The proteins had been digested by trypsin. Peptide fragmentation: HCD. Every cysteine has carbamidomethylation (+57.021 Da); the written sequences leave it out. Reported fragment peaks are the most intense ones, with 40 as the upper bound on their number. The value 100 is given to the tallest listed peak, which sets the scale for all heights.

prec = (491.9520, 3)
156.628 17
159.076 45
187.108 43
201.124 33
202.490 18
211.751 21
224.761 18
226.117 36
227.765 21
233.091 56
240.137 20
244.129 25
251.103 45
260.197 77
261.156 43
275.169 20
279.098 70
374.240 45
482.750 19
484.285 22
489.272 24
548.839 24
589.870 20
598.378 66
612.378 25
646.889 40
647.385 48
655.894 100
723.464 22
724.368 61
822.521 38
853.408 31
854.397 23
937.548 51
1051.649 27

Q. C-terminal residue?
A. K (lysine).

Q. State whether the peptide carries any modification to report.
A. No reportable modification.

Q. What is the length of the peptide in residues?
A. A total of 12 residues.

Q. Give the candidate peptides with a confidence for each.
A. YDVIRKPLDLNK - near certain

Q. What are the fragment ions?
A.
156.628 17 ?
159.076 45 ?
187.108 43 ?
201.124 33 ?
202.490 18 ?
211.751 21 ?
224.761 18 ?
226.117 36 ?
227.765 21 ?
233.091 56 ?
240.137 20 ?
244.129 25 y2-NH3+
251.103 45 a2+
260.197 77 ?
261.156 43 y2+
275.169 20 ?
279.098 70 b2+
374.240 45 y3+
482.750 19 ?
484.285 22 b8-H2O++
489.272 24 y4+
548.839 24 y9++
589.870 20 y10-NH3++
598.378 66 y10++
612.378 25 ?
646.889 40 y11-H2O++
647.385 48 y11-NH3++
655.894 100 y11++
723.464 22 ?
724.368 61 ?
822.521 38 ?
853.408 31 ?
854.397 23 ?
937.548 51 ?
1051.649 27 ?

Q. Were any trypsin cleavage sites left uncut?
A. 1: after R5.